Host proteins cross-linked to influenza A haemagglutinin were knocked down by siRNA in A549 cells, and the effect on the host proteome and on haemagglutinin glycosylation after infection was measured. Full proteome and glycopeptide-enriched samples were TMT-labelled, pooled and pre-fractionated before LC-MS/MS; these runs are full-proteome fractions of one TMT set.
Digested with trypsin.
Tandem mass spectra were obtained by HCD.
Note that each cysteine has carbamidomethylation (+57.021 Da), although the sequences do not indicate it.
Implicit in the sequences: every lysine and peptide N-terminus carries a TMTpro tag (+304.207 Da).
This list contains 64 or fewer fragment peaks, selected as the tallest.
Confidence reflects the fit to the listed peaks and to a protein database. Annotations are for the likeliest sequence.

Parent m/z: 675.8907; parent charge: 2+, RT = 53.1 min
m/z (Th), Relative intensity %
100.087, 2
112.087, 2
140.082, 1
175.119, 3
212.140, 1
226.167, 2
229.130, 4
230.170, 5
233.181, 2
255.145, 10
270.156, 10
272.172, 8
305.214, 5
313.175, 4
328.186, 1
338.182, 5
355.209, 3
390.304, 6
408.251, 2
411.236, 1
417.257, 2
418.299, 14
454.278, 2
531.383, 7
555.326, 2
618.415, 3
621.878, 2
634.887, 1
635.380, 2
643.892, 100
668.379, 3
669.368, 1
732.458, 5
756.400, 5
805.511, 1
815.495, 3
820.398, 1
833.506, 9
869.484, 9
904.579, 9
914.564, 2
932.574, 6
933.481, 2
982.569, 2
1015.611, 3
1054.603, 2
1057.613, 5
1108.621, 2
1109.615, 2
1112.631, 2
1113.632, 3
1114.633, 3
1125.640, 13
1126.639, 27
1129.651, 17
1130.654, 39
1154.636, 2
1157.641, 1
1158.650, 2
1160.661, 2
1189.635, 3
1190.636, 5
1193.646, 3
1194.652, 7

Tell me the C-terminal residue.
R = arginine.

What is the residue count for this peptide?
It contains 9 residues.

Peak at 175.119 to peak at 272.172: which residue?
A difference of 97.053 is observed; it matches proline (P), residue mass 97.053.

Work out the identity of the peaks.
112.087 immonium R-17, 175.119 y1, 255.145 y2-17, 272.172 y2, 305.214 tag ion, 355.209 y3-64, 390.304 a1, 418.299 b1, 454.278 y4-64, 531.383 b2, 555.326 y5-64, 618.415 b3, 643.892 prec-64(2+), 669.368 y6-64, 732.458 b4, 756.400 y7-64, 805.511 a5, 815.495 b5-18, 820.398 y7, 833.506 b5, 869.484 y8-64, 904.579 a6, 914.564 b6-18, 932.574 b6, 933.481 y8, 1015.611 b7-64, 1158.650 b8-18

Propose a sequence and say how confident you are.
LLSNTVM[Oxidation]PR
Certainty: near certain
Other possibilities: -